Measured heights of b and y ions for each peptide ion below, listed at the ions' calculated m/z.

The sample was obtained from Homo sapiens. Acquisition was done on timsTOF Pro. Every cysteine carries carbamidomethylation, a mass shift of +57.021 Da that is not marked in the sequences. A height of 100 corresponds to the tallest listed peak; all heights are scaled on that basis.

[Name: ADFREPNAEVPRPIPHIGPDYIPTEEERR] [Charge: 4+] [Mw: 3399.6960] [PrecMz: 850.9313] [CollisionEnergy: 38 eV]
#Product m/z	Relative	ion
458.728	75	y7^2+
460.263	26	y3
589.305	29	y4
596.801	100	y9^2+
731.352	49	y12^2+
787.894	57	y13^2+
830.379	27	b7
901.416	55	b8
904.950	98	y15^2+
916.448	30	y7
970.510	39	b17^2+
1030.459	75	b9
1105.061	30	b20^2+
1129.527	57	b10
1243.135	33	b22^2+

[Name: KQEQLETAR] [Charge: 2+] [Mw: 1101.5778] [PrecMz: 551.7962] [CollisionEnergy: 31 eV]
#Product m/z	Relative	ion
476.246	67	y4
514.262	73	b4
589.330	94	y5
717.389	100	y6
846.432	65	y7
974.490	17	y8

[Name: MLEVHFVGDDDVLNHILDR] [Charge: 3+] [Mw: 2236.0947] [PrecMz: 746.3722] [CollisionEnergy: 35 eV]
#Product m/z	Relative	ion
245.132	26	b2
290.146	12	y2
327.190	100	y5^2+
374.174	45	b3
384.212	31	y6^2+
403.230	33	y3
440.754	49	y7^2+
473.243	26	b4
490.288	41	y8^2+
516.314	31	y4
547.801	26	y9^2+
572.261	48	b10^2+
605.315	7	y10^2+
610.302	26	b5
629.774	36	b11^2+
653.373	50	y5
662.828	6	y11^2+
679.308	33	b12^2+
691.339	39	y12^2+
740.873	15	y13^2+
757.370	27	b6
767.416	44	y6
792.872	24	b14^2+
814.407	17	y14^2+
856.439	13	b7
861.401	7	b15^2+
880.500	29	y7
882.937	65	y15^2+
917.943	28	b16^2+
932.471	17	y16^2+
979.568	30	y8
996.992	23	y17^2+
1031.999	32	b18^2+
1053.534	58	y18^2+
1143.514	19	b10
1258.541	15	b11

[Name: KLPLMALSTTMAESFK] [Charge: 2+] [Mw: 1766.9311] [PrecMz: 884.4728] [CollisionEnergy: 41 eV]
#Product m/z	Relative	ion
294.181	77	y2
381.213	58	y3
452.323	46	b4
510.256	72	y4
581.293	74	y5
712.333	40	y6
813.381	18	y7
914.429	18	y8
1001.461	100	y9
1056.612	67	b10
1114.545	19	y10
1185.582	19	y11
1429.707	70	y13

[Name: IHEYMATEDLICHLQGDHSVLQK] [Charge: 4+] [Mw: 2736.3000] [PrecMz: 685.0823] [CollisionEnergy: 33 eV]
#Product m/z	Relative	ion
251.150	23	b2
275.171	26	y2
337.652	54	b5^2+
380.193	68	b3
388.255	15	y3
423.694	41	b7^2+
487.324	48	y4
488.216	38	b8^2+
543.256	42	b4
545.729	75	b9^2+
562.807	38	y10^2+
574.356	50	y5
631.336	90	y11^2+
674.297	23	b5
711.351	58	y12^2+
711.415	52	y6
745.334	70	b6
767.893	60	y13^2+
807.358	34	b13^2+
824.435	45	y14^2+
846.381	24	b7
881.949	100	y15^2+
883.463	21	y8
946.470	31	y16^2+
996.994	20	y17^2+
1011.522	25	y9
1032.513	87	y18^2+
1090.451	25	b9
1098.033	12	y19^2+
1124.606	21	y10
1175.533	19	b20^2+
1179.564	65	y20^2+
1261.665	9	y11

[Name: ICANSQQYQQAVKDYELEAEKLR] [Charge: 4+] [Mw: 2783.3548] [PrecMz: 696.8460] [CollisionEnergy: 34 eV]
#Product m/z	Relative	ion
274.122	26	b2
288.203	77	y2
345.159	50	b3
416.298	49	y3
459.202	42	b4
494.277	41	y8^2+
545.341	50	y4
575.809	22	y9^2+
616.378	42	y5
674.293	20	b6
697.370	100	y11^2+
745.420	38	y6
760.370	36	b13^2+
782.422	49	y13^2+
817.883	26	b14^2+
846.452	42	y14^2+
858.504	11	y7
910.481	53	y15^2+
987.547	23	y8
992.013	50	y16^2+
1056.042	62	y17^2+
1163.587	41	y19^2+
1220.609	72	y20^2+
1265.637	10	y10
1393.732	20	y11